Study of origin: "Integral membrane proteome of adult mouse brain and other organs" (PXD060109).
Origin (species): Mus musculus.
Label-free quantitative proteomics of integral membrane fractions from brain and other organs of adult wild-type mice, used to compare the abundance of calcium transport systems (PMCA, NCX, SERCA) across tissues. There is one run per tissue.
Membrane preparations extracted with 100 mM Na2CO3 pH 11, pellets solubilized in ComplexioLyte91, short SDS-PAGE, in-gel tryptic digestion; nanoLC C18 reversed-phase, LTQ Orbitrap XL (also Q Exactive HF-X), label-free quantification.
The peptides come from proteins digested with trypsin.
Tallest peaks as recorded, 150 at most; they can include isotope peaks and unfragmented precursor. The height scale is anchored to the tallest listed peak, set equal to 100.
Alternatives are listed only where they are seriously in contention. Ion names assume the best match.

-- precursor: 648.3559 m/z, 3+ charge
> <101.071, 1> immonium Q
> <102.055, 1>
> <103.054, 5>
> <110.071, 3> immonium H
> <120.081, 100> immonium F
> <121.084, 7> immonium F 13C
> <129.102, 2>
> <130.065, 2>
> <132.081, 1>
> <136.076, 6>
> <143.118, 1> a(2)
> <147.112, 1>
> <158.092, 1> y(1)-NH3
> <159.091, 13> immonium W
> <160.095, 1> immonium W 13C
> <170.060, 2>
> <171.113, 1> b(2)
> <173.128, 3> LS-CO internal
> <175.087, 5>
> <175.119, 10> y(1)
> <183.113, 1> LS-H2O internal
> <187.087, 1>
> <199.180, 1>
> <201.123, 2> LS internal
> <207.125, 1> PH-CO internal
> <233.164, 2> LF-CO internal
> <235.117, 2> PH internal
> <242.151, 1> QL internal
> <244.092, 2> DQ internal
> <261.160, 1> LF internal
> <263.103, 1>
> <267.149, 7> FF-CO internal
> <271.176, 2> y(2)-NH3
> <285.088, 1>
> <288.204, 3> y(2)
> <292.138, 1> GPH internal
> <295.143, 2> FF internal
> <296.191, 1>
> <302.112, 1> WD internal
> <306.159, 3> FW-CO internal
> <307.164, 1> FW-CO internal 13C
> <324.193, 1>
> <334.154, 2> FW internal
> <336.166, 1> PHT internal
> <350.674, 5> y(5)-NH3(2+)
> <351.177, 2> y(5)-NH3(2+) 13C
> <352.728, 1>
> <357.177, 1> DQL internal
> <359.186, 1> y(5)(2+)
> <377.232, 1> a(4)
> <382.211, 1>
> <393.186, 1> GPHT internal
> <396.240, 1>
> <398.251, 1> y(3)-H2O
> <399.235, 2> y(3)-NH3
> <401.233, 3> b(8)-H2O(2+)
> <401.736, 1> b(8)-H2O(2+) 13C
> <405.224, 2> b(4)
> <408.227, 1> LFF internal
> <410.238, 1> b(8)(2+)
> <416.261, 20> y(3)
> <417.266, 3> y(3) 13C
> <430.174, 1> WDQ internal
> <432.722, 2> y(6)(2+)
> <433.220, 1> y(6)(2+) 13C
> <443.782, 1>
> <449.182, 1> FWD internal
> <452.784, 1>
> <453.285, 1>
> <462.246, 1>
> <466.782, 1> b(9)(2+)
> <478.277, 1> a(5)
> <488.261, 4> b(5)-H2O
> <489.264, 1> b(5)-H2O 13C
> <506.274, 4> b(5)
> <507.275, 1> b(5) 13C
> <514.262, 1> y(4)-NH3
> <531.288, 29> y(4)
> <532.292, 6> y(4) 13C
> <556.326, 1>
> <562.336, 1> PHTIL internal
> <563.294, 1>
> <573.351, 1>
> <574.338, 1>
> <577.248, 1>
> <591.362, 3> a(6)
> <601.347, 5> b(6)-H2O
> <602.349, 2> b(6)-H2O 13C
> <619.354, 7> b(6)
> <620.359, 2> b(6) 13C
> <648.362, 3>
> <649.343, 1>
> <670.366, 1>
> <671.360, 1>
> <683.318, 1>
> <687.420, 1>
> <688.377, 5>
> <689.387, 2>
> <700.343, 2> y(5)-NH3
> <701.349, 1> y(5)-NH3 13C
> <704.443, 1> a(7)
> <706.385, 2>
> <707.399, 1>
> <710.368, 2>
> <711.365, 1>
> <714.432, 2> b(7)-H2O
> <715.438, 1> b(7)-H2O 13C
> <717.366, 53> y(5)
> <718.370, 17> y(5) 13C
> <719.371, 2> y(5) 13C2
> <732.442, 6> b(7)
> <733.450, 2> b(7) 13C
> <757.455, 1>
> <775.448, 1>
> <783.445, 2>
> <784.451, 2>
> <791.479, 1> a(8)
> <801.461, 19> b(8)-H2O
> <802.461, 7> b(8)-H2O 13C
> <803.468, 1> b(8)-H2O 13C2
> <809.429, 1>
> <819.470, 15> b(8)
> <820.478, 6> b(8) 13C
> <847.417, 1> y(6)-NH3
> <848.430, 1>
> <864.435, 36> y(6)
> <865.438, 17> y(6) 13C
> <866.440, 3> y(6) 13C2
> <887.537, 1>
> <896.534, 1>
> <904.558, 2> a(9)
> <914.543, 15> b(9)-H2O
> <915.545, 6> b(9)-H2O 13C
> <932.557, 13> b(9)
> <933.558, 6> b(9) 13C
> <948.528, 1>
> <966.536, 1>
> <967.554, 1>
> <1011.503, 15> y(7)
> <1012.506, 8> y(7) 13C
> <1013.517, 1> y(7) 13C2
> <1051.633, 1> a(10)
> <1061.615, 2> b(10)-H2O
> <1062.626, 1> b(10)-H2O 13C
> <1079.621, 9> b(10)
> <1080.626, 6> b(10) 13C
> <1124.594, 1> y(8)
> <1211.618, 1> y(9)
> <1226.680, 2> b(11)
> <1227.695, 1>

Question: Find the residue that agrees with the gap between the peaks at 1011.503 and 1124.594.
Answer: The observed gap, 113.091, agrees with the residue mass of leucine or isoleucine (L/I), 113.084.

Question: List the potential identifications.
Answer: LGPHTILSLFFWDQLR
Confidence: very high

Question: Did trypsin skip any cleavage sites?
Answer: Count: 0.

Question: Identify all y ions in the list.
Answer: y1, y2, y3, y4, y5, y6, y7, y8 and y9.

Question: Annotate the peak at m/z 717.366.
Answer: The ion y(5) accounts for m/z 717.366: the last 5 residues (WDQLR), charge 1+.